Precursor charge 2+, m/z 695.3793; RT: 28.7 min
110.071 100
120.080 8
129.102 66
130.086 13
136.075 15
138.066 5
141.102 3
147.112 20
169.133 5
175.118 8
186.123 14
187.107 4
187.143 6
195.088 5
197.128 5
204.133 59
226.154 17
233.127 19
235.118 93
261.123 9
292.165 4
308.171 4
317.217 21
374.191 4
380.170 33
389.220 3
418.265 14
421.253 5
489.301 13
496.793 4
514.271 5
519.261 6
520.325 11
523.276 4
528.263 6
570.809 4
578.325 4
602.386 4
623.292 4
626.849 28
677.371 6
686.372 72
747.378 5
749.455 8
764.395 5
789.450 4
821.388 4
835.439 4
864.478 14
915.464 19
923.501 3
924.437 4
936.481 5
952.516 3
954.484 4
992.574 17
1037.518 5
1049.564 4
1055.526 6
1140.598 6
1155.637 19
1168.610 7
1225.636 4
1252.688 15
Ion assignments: 147.11 = y1+, 204.13 = y2+, 317.22 = y3+, 418.27 = y4+, 489.30 = y5+, 602.39 = y6+, 749.46 = y7+, 864.48 = y8+, 992.57 = y9+, 496.79 = y9++, 1155.64 = y10+, 578.33 = y10++, 1252.69 = y11+, 626.85 = y11++, 235.12 = b2+, 129.10 = y1-H2O+, 130.09 = y1-NH3+, 186.12 = y2-H2O+, 187.11 = y2-NH3+, 380.17 = b3-H2O+, 623.29 = b5-H2O+, 954.48 = b8-H2O+, 1055.53 = b9-H2O+, 528.26 = b9-H2O++, 1168.61 = b10-H2O+, 1225.64 = b11-H2O+, 686.37 = precursor-H2O++, 233.13 = internal PY-CO, 261.12 = internal PY, 292.17 = internal YK, 389.22 = internal PYK, 764.40 = internal PYKDFI, 110.07 = Imm-H, 120.08 = Imm-F, 136.08 = Imm-Y
Best hit: HPYKDFIATLGK
Estimated probability: 0.99
PTMs: none | Theoretical neutral mass: 1388.7452 Da | Protein: Prostatic acid phosphatase (ACP3, P15309) | Protein positions: 182-193 | Taxon: Homo sapiens | Observed mass: 1388.744 Da | Residues the ladder does not order: none

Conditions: Sample source (organism): Homo sapiens. Conditions of this sample: material: urine; clinical group: healthy; extract: protein fraction (ultrafiltration retentate, digested); fraction: fraction 7-9; method: LC-MS/MS, Q Exactive. Which fragmentation method? HCD.